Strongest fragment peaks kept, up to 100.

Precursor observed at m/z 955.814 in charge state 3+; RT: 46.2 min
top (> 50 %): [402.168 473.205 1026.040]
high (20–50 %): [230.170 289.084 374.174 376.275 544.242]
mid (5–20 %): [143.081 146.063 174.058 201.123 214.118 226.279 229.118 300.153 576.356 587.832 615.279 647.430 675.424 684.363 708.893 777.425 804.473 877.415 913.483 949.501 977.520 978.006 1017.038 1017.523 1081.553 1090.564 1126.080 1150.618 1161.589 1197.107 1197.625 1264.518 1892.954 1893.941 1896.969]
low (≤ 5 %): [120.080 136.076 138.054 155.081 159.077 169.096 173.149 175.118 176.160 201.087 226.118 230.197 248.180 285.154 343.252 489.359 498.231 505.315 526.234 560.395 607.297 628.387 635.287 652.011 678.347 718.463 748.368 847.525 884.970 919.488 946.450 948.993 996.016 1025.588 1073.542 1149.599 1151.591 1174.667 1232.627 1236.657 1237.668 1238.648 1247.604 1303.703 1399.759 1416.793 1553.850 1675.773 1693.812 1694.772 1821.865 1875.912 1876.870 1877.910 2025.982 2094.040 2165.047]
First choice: [Acetyl]-MDLAAAAEPGAGSQHLEVRDEVAEK[TMT6plex] (confidence 99%)
Modifications: acetylation on the N-terminus and a TMT 6/10/11-plex tag on K25 | Calculated mass: 2864.4177 Da | Explained intensity: 78% | Bonds covered: 22 of 24 | Protein match: DNA replication licensing factor MCM6 (MCM6, Q14566) | Location: 1-25 | Residues the ladder does not order: S13-Q14, V18-R19
Ions assigned: y17++ (1026.04), b4 (473.21), b3 (402.17), b5 (544.24), b2 (289.08), tag ion (230.17), a3 (374.17), y1 (376.28), y19++ (1126.08), y20++ (1161.59), y18++ (1090.56), b1 (174.06), y17-NH3++ (1017.52), b6 (615.28), y16++ (977.52), y18-H2O++ (1081.55), y21++ (1197.11), y15 (1896.97), int DL-CO (201.12), y3 (576.36), y14++ (913.48), y11++ (777.43), y10++ (708.89), y5 (804.47), int AA (143.08), int AAA (214.12), y4 (675.42), int DLA (300.15), y17-H2O++ (1017.04), y15++ M+1 (949.50), a1 (146.06), y8++ (587.83), int DL (229.12), y2 (505.32), y22++ (1232.63), y8 (1174.67), y15++ (948.99), y6 (919.49), int PG (155.08), int PGA (226.12), y13++ (884.97), int PGAGSQ (498.23), int AE (201.09), y10-NH3 (1399.76), int AAAA (285.15), y11 (1553.85), y9 (1303.70), y10 (1416.79), b5-H2O (526.23)

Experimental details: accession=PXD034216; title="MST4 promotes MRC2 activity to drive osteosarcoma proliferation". Sample organism: Homo sapiens. Recorded for this sample: strain: SaOS-2; material: osteosarcoma cells; tmt mix: MST4 overexpression and empty vector control, three replicates each. Proteolysis: trypsin. Fragmentation: HCD; instrument: Orbitrap Fusion.